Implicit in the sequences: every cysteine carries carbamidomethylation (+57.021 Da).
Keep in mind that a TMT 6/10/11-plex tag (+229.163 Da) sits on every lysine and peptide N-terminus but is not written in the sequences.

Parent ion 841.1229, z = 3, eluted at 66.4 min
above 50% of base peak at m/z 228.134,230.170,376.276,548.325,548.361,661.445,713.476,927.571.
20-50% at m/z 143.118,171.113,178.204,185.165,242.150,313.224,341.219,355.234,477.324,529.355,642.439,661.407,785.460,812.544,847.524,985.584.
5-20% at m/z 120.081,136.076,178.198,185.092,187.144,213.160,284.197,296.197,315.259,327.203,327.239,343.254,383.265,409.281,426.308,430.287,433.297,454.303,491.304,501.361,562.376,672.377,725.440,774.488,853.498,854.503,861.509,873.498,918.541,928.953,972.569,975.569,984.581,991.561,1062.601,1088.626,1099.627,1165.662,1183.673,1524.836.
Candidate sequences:
1) LSVLAVDPSSCTSGGSLLGDK [0.99]
Modified residues: only the fixed ones
Formula: C102[13C]8H187N25[15N]2O37S
Calculated mass: 2520.3511 Da
Precursor mass error: -1.7 ppm
Source protein: Methylmalonic aciduria type A homolog, mitochondrial (Mmaa, Q8C7H1)
Ions assigned: 927.571 -> b7; 376.276 -> y1; 230.170 -> whole tag; 713.476 -> b5; 548.325 -> y3; 642.439 -> b4; 812.544 -> b6; 661.407 -> y4; 529.355 -> b3; 430.287 -> b2; 975.569 -> y8; 284.197 -> int. VLA; 343.254 -> b1; 1062.601 -> y9; 491.304 -> y2; 774.488 -> y5; 918.541 -> y7; 383.265 -> int. VLAV; 315.259 -> a1; 501.361 -> a3

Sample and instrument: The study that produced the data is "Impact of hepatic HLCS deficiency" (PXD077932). organism=Mus musculus. Digestion was done with trypsin. Recorded with HCD fragmentation (instrument: Orbitrap Fusion Lumos).